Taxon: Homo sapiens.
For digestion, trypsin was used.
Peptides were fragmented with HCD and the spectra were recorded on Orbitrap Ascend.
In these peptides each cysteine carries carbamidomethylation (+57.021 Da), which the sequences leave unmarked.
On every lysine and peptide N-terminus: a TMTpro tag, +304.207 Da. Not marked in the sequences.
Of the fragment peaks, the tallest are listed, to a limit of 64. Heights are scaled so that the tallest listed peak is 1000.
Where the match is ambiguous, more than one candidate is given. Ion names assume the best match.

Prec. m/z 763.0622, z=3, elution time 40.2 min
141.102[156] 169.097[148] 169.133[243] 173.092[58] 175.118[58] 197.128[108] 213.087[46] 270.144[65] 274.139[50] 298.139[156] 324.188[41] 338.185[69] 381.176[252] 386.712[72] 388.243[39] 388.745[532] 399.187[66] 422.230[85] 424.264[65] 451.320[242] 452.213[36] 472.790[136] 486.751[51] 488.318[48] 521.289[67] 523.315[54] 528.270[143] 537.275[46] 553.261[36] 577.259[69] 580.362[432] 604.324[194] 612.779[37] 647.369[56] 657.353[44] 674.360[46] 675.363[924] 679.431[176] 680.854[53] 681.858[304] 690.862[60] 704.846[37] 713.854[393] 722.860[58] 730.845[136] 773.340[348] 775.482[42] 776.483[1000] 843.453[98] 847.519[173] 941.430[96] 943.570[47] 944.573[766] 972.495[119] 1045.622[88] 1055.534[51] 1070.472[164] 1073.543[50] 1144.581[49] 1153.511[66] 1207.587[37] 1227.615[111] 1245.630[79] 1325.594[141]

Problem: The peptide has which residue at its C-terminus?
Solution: That is lysine (K).

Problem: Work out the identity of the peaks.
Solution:
141.102  internal-AP-CO
169.097  internal-AP
169.133  internal-PV-CO
173.092  internal-TA
197.128  internal-PV
270.144  internal-ATP
274.139  internal-TAT
298.139  internal-PAE
388.745  y4^2+
399.187  internal-PAET
424.264  y5^2+
451.320  y1
472.790  y6^2+
521.289  b2
523.315  y7^2+
580.362  y2
604.324  b3-H3PO4
675.363  b4-H3PO4
679.431  y3
773.340  b4
776.483  y4
843.453  b6-H3PO4
847.519  y5
941.430  b6
944.573  y6
972.495  b7-H3PO4
1045.622  y7
1070.472  b7
1073.543  b8-H3PO4
1144.581  b9-H3PO4
1153.511  b8-H2O
1245.630  b10-H3PO4
1325.594  b10-H2O

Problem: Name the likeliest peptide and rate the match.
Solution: SET[Phospho]APAETATPAPVEK
Chance of being right: 95%

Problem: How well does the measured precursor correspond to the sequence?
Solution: With a calculated m/z of 763.0620, the error comes to +0.3 ppm.

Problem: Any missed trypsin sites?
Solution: No missed sites.